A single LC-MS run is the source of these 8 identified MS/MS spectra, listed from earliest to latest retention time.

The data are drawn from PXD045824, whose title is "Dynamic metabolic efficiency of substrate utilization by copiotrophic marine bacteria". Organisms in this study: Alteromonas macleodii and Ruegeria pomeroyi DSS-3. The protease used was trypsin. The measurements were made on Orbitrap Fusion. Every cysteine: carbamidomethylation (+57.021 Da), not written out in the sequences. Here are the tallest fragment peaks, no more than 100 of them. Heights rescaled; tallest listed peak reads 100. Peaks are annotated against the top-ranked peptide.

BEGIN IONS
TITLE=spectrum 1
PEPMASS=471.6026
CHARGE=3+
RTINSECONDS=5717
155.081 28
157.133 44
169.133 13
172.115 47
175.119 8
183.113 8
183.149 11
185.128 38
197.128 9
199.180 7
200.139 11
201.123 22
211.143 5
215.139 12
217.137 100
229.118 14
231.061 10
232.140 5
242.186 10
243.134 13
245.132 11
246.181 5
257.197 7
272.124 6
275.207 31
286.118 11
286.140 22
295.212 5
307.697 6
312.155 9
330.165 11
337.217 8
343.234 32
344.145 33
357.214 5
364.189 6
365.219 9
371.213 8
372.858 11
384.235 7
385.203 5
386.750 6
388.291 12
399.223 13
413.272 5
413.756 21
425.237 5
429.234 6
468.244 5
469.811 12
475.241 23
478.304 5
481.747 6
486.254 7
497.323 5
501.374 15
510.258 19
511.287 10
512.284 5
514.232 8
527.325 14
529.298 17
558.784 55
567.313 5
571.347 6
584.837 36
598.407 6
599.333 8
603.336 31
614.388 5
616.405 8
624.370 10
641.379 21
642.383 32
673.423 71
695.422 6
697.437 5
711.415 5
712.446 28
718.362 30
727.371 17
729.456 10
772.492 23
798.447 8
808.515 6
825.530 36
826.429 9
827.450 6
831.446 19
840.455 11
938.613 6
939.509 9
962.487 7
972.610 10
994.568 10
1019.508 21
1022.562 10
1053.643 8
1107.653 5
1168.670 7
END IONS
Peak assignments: y2 +VK 246.181; y3 +P 343.234; y5 +RV 598.407; y6 +N 712.446; y7 +L 825.530; y7++ 413.272; y8 +I 938.613; y8++ 469.811; y9 +D 1053.643; y9++ 527.325; y10 +D 1168.670; y10++ 584.837; y11++ +L 641.379; b2 +ML 245.132; b8++ 486.254; y6-NH3 695.422; a2 217.137; internal LDD 344.145; internal LNR 384.235; internal ILNR 497.323
What it could be:
#1 MLDDILNRVPVK, 0.99
Looks chimeric with: AKLESLVGDLIKK/3 at m/z 471.96, with b2 200.139; y2 275.207; y3 388.291; y4 501.374; b5 529.298; y5 616.405; b6 642.383; y6 673.423; y7 772.492; y9 972.610

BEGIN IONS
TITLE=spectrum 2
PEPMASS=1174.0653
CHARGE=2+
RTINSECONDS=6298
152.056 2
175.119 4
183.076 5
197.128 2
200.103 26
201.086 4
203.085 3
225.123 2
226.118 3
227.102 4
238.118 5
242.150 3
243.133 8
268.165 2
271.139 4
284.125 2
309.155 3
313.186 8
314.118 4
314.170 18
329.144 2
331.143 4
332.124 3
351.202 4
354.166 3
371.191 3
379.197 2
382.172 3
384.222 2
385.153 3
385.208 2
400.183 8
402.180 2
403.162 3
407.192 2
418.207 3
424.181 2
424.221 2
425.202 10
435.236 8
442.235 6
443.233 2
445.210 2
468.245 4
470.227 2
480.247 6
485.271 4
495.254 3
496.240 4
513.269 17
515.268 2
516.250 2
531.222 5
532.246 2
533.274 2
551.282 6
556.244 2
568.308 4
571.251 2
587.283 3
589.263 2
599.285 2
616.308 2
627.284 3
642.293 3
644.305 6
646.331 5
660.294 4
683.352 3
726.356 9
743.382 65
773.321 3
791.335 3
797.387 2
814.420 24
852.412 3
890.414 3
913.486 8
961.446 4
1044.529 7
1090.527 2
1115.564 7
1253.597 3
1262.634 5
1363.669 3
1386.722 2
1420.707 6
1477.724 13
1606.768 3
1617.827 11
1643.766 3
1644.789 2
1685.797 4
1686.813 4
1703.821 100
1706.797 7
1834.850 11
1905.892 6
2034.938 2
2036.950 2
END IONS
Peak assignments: y1 +R 175.119; y3 +PY 435.236; y5 +PN 646.331; y6 +P 743.382; y7 +A 814.420; y8 +V 913.486; y9 +M 1044.529; y10 +A 1115.564; y11 +F 1262.634; y13 +GT 1420.707; y14 +G 1477.724; y15 +E 1606.768; y16 +P 1703.821; y16++ 852.412; y17 +M 1834.850; y18 +A 1905.892; y19 +E 2034.938; b2 +AQ 200.103; b3 +I 313.186; b5 +EA 513.269; b6 +M 644.305; y3-NH3 418.207; y4-NH3 532.246; y6-NH3 726.356; y7-NH3 797.387; y16-H2O 1685.797; b2-NH3 183.076; b4-H2O 424.221; b4-NH3 425.202; b5-H2O 495.254; b5-NH3 496.240; b6-NH3 627.284; a5 485.271; a6 616.308; internal EA 201.086; internal AM 203.085; internal IE-H2O 225.123; internal PE 227.102; internal QI 242.150; internal IE 243.133; internal VAP 268.165; internal PEG 284.125; internal PPN 309.155; internal EAM-H2O 314.118; internal IEA 314.170; internal EAM 332.124; internal QIE 371.191; internal IEAM 445.210; internal PEGGTF 589.263; y16-H2O isotope 1686.813
What it could be:
#1 AQIEAMPEGGTFAMVAPPNPYR, 0.99

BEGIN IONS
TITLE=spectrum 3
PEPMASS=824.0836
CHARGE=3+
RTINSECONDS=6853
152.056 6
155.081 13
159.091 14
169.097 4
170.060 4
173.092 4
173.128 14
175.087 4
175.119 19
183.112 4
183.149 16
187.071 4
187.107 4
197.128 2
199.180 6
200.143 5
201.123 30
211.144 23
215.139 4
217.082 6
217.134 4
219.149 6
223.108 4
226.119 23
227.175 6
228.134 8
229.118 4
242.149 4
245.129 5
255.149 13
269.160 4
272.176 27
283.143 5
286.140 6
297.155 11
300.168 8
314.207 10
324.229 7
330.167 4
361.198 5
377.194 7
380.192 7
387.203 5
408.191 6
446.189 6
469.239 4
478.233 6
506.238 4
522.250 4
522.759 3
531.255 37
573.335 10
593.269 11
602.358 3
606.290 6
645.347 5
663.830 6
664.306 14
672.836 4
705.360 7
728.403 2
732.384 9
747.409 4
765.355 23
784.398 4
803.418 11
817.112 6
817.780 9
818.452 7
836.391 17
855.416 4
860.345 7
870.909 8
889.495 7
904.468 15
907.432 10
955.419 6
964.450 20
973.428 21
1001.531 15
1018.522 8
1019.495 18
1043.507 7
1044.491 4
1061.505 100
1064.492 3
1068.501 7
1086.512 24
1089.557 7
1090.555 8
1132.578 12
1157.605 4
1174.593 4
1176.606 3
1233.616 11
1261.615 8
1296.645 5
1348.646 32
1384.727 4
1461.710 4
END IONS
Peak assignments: y1 +R 175.119; y3 +AM 377.194; y4 +E 506.238; y5 +S 593.269; y6 +A 664.306; y7 +T 765.355; y8 +A 836.391; y9 +A 907.432; y10 +G 964.450; y11 +P 1061.505; y11++ 531.255; y12 +L 1174.593; y14 +PL 1384.727; b2 +LL 227.175; b9 973.428; b10 +L 1086.512; b12 +PL 1296.645; y11-H2O++ 522.250; b9-H2O 955.419; b10-H2O 1068.501; a2 199.180; internal PGA 226.119; internal PGAA 297.155; internal LPL 324.229; internal PGAATA 469.239
What it could be:
#1 LLAACEEEGLPLLPGAATASEAMR, 0.99
Looks chimeric with: WLSELDTASGNLWR/2 at m/z 824.41, with b2 300.168; y2 361.198; b3 387.203; y5 645.347; y7 803.418; y8 904.468; y9 1019.495; y10 1132.578; y11 1261.615; y12 1348.646

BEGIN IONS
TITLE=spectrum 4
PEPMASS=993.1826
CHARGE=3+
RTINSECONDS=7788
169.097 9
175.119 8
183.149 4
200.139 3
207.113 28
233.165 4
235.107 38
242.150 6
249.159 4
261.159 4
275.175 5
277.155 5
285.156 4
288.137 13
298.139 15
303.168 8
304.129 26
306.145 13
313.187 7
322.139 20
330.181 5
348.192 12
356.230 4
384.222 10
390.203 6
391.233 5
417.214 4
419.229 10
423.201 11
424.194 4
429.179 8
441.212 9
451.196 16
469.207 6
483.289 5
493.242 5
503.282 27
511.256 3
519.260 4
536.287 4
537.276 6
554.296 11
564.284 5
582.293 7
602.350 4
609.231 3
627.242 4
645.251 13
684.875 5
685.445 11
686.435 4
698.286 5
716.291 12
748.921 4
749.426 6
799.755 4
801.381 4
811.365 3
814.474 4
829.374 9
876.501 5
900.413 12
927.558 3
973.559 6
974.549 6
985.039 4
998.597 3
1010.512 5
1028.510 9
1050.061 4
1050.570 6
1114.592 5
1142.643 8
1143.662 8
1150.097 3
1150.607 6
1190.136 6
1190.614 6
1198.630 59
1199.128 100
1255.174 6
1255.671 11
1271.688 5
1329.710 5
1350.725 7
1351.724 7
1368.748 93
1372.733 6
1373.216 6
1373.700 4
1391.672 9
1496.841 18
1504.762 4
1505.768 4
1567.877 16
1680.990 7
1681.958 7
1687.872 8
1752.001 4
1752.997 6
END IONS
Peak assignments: y1 +R 175.119; y7 685.445; y8 +E 814.474; y9 +L 927.558; y10 +A 998.597; y12 +GS 1142.643; y13 +E 1271.688; y14 +P 1368.748; y14++ 684.875; y15 +K 1496.841; y15++ 748.921; y16 +A 1567.877; y17 +L 1680.990; y18 +A 1752.001; y18++ 876.501; y21++ +MTD 1050.061; y22++ +E 1114.592; y23++ +A 1150.097; y24++ +P 1198.630; y25++ +L 1255.174; b2 +YA 235.107; b3 +S 322.139; b4 +F 469.207; b5 +L 582.293; y14-H2O 1350.725; y14-NH3 1351.724; b3-H2O 304.129; b4-H2O 451.196; b5-H2O 564.284; a2 207.113; a4 441.212; a5 554.296; internal PA 169.097; internal AK 200.139; internal FL-CO 233.165; internal FL 261.159; internal PAE 298.139; internal ASF 306.145; internal SFL-H2O 330.181; internal SFL 348.192; internal ASFL 419.229; internal PAEM 429.179; internal PAEMTD 645.251; y15++ isotope 749.426; y21++ isotope 1050.570; y23++ isotope 1150.607; y24++ isotope 1199.128; y25++ isotope 1255.671; y18 isotope 1752.997
What it could be:
#1 YASFLPAEMTDALAKPEGSALEGGLVLAR, 0.99

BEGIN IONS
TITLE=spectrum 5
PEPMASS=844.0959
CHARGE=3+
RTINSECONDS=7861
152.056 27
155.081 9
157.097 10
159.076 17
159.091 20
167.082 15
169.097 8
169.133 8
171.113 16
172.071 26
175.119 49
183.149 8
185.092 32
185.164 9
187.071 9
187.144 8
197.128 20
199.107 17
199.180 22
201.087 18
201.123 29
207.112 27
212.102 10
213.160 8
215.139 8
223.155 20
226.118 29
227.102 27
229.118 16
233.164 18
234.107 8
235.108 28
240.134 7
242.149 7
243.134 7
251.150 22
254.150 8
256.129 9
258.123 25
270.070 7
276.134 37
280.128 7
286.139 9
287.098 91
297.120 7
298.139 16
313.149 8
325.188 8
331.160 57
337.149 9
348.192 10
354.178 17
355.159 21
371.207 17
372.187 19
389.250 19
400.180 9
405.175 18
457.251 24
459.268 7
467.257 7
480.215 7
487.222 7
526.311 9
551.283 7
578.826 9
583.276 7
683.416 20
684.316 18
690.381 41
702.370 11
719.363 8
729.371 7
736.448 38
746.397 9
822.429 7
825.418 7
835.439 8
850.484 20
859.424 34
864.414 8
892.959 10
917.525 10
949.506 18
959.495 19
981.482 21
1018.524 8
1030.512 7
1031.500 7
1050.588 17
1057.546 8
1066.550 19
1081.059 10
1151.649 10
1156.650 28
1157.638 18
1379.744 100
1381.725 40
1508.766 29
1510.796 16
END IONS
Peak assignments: y1 +R 175.119; y3 +TI 389.250; y4 +H 526.311; y6 +PL 736.448; y7 +N 850.484; y9 +SL 1050.588; y10 +T 1151.649; y12 +PM 1379.744; y12++ 690.381; y13 +E 1508.766; b2 +GN 172.071; b3 +D 287.098; b4 +I 400.180; b5 +S 487.222; y13-NH3++ 746.397; y18-NH3++ 1057.546; b3-NH3 270.070; b7-H2O 729.371; a4 372.187; internal LNP 325.188; internal QEP-H2O 337.149; internal ISF 348.192; internal QEP 355.159; internal FQE 405.175
What it could be:
#1 GNDISFIFQEPMTSLNPLHTIR, 0.99

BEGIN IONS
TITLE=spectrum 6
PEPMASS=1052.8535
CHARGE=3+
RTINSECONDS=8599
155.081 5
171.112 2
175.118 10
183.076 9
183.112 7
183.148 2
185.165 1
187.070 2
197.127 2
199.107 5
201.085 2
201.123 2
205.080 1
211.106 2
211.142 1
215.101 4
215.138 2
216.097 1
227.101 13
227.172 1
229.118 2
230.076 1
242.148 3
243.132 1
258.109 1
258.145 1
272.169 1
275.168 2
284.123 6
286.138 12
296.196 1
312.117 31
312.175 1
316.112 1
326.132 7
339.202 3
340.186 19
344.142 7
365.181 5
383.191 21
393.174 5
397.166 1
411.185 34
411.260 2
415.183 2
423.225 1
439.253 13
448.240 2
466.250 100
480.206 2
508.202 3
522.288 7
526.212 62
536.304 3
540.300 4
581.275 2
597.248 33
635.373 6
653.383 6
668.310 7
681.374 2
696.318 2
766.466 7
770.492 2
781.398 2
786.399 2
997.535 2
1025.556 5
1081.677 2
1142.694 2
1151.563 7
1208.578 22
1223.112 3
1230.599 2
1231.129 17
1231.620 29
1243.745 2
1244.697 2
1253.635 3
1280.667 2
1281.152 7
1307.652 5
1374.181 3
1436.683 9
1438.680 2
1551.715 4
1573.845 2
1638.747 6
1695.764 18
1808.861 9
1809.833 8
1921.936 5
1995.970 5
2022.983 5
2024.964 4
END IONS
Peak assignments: y1 +R 175.118; y2 +H 312.175; y4 +PG 466.250; y5 +D 581.275; y6 +S 668.310; y7 +I 781.398; y10 +PCL 1151.563; y11 +G 1208.578; y12 +V 1307.652; y13 +E 1436.683; y14 +D 1551.715; y15 +S 1638.747; y16 +G 1695.764; y17 +L 1808.861; y18 +L 1921.936; y19 +T 2022.983; y23++ 1231.129; y24++ +V 1280.667; b2 +[Gln->pyro-Glu]-QA 183.076; b3 +E 312.117; b4 +V 411.185; b5 +D 526.212; b6 +A 597.248; b7 +V 696.318; y4-H2O 448.240; b4-H2O 393.174; b5-H2O 508.202; a2 155.081; a3 284.123; a4 383.191; internal AV 171.112; internal VT-H2O 183.112; internal DA 187.070; internal VP 197.127; internal PE-CO 199.107; internal AE 201.085; internal VT 201.123; internal EV-H2O 211.106; internal VD 215.101; internal TL 215.138; internal PE 227.101; internal EV 229.118; internal EL 243.132; internal LGS 258.145; internal VDA 286.138; internal EVD-H2O 326.132; internal PEL 340.186; internal EVD 344.142; internal AEVD 415.183; internal VPEL 439.253; internal PELVT 540.300; internal PELVTL 653.383; y23++ isotope 1231.620
What it could be:
#1 [Gln->pyro-Glu]-QAEVDAVPELVTLLGSDEVGPCLISDPGHR, 0.99

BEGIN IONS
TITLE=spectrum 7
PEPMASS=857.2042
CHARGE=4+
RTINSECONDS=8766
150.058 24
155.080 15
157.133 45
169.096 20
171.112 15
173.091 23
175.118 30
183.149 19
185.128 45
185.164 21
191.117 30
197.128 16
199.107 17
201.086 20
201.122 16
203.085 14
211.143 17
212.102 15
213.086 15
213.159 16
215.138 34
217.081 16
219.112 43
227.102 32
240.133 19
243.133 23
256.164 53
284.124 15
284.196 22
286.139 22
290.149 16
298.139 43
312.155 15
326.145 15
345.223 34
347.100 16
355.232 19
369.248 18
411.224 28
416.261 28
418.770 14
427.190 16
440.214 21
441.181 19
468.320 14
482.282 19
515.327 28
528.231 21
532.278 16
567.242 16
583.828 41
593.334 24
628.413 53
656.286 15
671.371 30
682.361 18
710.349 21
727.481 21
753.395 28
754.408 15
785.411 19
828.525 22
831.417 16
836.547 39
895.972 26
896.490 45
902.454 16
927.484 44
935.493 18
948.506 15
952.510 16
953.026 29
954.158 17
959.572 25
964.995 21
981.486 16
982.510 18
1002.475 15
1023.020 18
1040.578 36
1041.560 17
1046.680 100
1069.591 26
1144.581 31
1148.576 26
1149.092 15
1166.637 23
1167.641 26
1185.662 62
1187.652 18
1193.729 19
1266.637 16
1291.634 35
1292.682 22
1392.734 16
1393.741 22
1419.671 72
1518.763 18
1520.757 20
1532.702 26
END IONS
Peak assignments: y1 +R 175.118; y3 +GL 345.223; y4 +A 416.261; y5 +V 515.327; y6 +L 628.413; y7 +V 727.481; y8 +T 828.525; y9 +M 959.572; y11 +PE 1185.662; y11++ 593.334; b2 +EL 243.133; y11-H2O 1167.641; b3-H2O 312.155; a2 215.138
What it could be:
#1 ELSTSPEEMLVDRAQLLGLSAPEMTVLVAGLR, 0.90
Looks chimeric with: AIALVTPNNPGGVEYPAELVGAFYDLAAEHGLR/4 at m/z 856.94, with b2 185.128; b3 256.164; b4 369.248; b5 468.320; y4 482.282; y6 682.361; y7 753.395; y11 1291.634; y14 1518.763

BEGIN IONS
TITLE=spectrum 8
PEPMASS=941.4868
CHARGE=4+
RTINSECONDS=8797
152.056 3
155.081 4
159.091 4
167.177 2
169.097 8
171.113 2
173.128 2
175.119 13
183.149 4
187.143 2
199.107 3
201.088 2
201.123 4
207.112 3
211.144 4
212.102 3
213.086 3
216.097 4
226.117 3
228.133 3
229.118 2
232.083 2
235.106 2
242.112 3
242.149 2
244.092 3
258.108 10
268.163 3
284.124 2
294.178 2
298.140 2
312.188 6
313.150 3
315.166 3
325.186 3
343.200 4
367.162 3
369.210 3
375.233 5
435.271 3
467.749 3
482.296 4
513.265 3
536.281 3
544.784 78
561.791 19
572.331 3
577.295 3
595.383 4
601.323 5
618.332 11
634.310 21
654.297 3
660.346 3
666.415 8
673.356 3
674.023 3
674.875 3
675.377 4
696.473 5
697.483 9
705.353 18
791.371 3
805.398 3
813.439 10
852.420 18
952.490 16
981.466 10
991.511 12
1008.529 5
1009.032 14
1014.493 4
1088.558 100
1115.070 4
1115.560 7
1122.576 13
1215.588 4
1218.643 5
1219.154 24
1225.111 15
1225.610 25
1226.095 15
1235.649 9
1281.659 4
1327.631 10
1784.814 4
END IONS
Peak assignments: y1 +R 175.119; y3 +LF 435.271; y4 +H 572.331; y7++ +SQF 467.749; y8 +G 991.511; y9 +P 1088.558; y9++ 544.784; y10++ +I 601.323; y21++ 1218.643; b2 +LP 211.144; b3 +T 312.188; b5 +LG 482.296; b6 +I 595.383; b7 +A 666.415; b14 1327.631; b24++ 1225.111; b25++ +L 1281.659; y9-NH3++ 536.281; b3-H2O 294.178; a2 183.149; internal PG 155.081; internal LG 171.113; internal TV-CO 173.128; internal PT 199.107; internal TV 201.123; internal PD 213.086; internal SQ 216.097; internal DL 229.118; internal PGS 242.112; internal GIA 242.149; internal AGD 244.092; internal IPG 268.163; internal PTLG 369.210; internal PGSQFH 654.297; b24++ isotope 1225.610
What it could be:
#1 LPTLGIAGDEDGSTPPDLVRETVDLIPGSQFHLFR, 0.90